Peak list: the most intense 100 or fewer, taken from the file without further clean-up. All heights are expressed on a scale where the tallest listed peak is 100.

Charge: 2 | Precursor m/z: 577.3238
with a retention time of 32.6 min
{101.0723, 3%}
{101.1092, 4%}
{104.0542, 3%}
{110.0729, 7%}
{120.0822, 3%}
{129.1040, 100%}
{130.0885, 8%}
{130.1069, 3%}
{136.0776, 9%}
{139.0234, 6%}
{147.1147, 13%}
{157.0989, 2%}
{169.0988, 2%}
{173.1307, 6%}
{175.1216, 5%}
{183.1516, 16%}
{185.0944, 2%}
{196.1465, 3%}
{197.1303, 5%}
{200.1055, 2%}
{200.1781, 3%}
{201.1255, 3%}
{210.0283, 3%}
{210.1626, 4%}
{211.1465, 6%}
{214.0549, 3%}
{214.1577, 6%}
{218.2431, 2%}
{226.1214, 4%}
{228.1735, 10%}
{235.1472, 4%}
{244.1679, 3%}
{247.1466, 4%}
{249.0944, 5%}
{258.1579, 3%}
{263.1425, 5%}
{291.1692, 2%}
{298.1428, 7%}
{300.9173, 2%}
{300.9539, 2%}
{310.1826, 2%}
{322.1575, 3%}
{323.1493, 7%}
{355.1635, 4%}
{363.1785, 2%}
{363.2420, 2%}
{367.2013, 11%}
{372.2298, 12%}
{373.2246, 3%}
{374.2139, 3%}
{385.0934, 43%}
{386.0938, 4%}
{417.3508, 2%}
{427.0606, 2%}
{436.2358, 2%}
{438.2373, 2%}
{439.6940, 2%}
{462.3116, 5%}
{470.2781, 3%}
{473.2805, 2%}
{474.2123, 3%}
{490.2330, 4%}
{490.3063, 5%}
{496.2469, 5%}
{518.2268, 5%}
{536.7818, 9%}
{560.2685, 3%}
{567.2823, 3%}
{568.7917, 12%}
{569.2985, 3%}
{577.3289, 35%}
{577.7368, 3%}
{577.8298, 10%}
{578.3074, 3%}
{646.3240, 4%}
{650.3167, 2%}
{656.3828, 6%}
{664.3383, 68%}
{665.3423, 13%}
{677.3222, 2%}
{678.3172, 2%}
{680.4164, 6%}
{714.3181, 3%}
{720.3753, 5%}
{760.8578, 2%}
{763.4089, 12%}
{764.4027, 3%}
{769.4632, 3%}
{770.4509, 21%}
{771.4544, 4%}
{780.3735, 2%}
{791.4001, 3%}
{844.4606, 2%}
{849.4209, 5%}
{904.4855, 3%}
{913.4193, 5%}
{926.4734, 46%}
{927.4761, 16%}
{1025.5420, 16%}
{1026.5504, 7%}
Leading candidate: KVYVEGPFSK (almost certain, 99%)
Monoisotopic mass: 1152.6179 Da
Precursor mass error: +13.1 ppm
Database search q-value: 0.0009
Cleavage: one end was not made by the enzyme
Annotation: {"101.1092": "a1", "120.0822": "immonium F", "129.1040": "y1-H2O", "130.0885": "y1-NH3", "130.1069": "y1-H2O iso1", "136.0776": "immonium Y", "147.1147": "y1", "200.1781": "a2", "210.1626": "b2-H2O", "211.1465": "b2-NH3", "228.1735": "b2", "310.1826": "b5^2", "363.2420": "a3", "373.2246": "b3-H2O", "374.2139": "b3-NH3", "462.3116": "a4", "473.2805": "b4-NH3", "490.3063": "b4", "646.3240": "y6-H2O", "664.3383": "y6", "665.3423": "y6 iso1", "763.4089": "y7", "926.4734": "y8", "927.4761": "y8 iso1", "1025.5420": "y9", "1026.5504": "y9 iso1"}

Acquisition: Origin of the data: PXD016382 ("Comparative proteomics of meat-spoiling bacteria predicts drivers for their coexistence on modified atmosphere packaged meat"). Proteolysis was carried out with trypsin. MS2 spectra: HCD, acquired on Q Exactive HF-X.